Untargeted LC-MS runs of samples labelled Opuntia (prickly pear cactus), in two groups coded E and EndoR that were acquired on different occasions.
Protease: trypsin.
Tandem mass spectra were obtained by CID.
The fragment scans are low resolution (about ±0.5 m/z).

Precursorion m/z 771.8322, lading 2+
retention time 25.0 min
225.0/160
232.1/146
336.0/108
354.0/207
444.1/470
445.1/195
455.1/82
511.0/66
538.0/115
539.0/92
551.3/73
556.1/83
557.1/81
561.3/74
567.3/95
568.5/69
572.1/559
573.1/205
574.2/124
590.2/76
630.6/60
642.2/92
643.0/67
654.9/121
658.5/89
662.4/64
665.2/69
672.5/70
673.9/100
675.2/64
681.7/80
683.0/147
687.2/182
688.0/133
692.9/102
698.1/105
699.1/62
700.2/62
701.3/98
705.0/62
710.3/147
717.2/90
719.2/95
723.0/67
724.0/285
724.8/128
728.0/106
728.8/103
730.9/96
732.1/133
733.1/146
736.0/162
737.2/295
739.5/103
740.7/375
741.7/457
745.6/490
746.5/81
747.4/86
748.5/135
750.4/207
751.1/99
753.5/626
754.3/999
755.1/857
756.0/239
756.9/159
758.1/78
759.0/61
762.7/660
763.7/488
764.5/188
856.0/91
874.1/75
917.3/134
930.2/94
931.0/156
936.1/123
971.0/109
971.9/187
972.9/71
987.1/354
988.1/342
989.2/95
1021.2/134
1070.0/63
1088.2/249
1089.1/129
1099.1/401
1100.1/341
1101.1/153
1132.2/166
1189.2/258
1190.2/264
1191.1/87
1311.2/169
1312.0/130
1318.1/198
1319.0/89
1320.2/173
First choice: SHETTGGWDGAPDGR
Certainty: almost certain
Modified residues: none; Elemental formula: C63H91N21O25; Theoretical neutral mass: 1541.6495 Da; Precursor error: +0.2 ppm; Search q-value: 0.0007; Precursor neutral mass: 1541.650 Da; Termini: one end was not made by the enzyme
Fragment matches: b3 at 354.0, y4 at 444.1, y4 M+1 at 445.1, b5-H2O at 538.0, b5 at 556.1, y6 at 572.1, y6 M+1 at 573.1, y7 at 687.2, y14++ at 728.0, precursor-H2O++ at 762.7, b8 at 856.0, y9 at 930.2, b9 at 971.0, y10 at 987.1, y11-H2O at 1070.0, y11 at 1088.2, y11 M+1 at 1089.1, b11 at 1099.1, b11 M+1 at 1100.1, y12 at 1189.2, b13 at 1311.2, b13 M+1 at 1312.0, y13 at 1318.1, y13 M+1 at 1319.0